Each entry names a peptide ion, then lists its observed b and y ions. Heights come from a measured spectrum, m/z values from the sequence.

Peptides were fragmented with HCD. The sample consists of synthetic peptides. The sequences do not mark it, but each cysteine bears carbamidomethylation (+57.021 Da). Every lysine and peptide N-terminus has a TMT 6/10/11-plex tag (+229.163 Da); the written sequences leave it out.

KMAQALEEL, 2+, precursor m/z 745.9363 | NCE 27
132.102(30) (y1)
261.145(20) (y2)
390.187(20) (y3)
459.286(90) (b4^2)
494.804(190) (b5^2)
551.346(400) (b6^2)
587.428(30) (b1)
615.868(779) (b7^2)
680.389(999) (b8^2)
718.469(20) (b2)
789.506(30) (b3)
917.564(30) (b4)
988.601(40) (b5)
1101.685(40) (b6)
1230.728(30) (b7)

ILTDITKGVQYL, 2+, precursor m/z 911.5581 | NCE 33
132.102(20) (y1)
295.165(30) (y2)
343.254(609) (b1)
423.224(30) (y3)
456.338(290) (b2)
557.386(140) (b3)
622.405(270) (b7^2)
650.916(200) (b8^2)
672.413(519) (b4)
700.450(579) (b9^2)
740.435(10) (y11^2)
764.479(999) (b10^2)
785.497(120) (b5)
846.011(679) (b11^2)
886.545(70) (b6)
936.572(110) (y6)
1037.619(130) (y7)
1150.703(180) (y8)
1243.803(30) (b7)
1265.730(70) (y9)
1300.824(10) (b8)
1366.778(140) (y10)
1399.892(50) (b9)
1479.862(160) (y11)

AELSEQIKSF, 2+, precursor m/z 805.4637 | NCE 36
166.086(30) (y1)
253.118(10) (y2)
301.207(330) (b1)
430.250(809) (b2)
543.334(400) (b3)
610.376(529) (y3)
630.366(300) (b4)
679.408(559) (b8^2)
722.924(220) (b9^2)
723.460(330) (y4)
759.409(569) (b5)
851.519(250) (y5)
887.467(999) (b6)
980.561(160) (y6)
1000.551(490) (b7)
1067.593(350) (y7)
1180.677(240) (y8)
1309.720(190) (y9)